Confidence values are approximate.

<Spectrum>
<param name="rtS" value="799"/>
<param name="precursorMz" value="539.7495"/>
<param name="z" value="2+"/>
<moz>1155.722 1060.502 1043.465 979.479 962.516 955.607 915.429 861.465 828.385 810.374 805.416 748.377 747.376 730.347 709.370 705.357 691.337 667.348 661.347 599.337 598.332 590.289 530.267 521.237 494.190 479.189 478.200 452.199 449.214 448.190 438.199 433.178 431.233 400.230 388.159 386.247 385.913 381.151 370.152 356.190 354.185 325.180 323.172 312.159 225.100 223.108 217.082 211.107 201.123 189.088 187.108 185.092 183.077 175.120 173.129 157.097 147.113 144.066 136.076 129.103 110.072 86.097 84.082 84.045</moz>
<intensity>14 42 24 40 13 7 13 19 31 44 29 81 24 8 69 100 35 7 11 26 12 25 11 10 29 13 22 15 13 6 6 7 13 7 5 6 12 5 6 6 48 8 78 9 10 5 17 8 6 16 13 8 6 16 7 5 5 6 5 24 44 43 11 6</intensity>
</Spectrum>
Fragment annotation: y1 +R = 175.12, y6 = 590.29, y7 +T = 691.34, y8 +H = 828.39, y9 +S = 915.43, b3 +YSH = 388.16, y8-H2O = 810.37, y9-H2O++ = 449.21, b3-H2O = 370.15, a2 = 223.11, imm. E-H2O = 84.05, imm. H = 110.07, imm. Y = 136.08
Potential peptides:
1) YSHTGETAGR	99%
Chemical formula: C44H67N15O17 | Calculated monoisotopic mass: 1077.4839 Da | Share of listed intensity explained: 20% | Backbone bonds with an ion: 5 of 9 | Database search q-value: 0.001 | Protein match: Transforming growth factor beta receptor type 3 (TGFBR3, Q03167) | Position in protein: 809-818 | Protein's organism: Homo sapiens | Measured neutral mass: 1077.484 Da | Residues whose order the peaks leave open: G5-G9

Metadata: Species: Homo sapiens. The sample: extract: MHC class I immunoprecipitated peptides. No enzymatic digestion preceded the measurement of these peptides. Instrument = orbitrap.